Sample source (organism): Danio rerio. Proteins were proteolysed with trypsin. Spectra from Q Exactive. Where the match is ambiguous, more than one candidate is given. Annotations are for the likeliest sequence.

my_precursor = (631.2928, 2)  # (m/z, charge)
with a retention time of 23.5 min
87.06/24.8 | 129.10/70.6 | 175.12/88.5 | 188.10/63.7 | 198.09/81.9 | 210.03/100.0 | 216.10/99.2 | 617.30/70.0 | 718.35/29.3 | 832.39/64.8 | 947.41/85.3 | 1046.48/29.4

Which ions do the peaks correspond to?
175.12 → y_1 +R
617.30 → y_6
718.35 → y_7 +T
832.39 → y_8 +N
947.41 → y_9 +D
1046.48 → y_10 +V
216.10 → b_2 +NT
198.09 → b_2-H2O
87.06 → a_1
188.10 → a_2

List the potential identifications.
NTVDNTGAQADR (very strong)

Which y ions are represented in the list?
y1, y6, y7, y8, y9 and y10.

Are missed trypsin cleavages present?
None.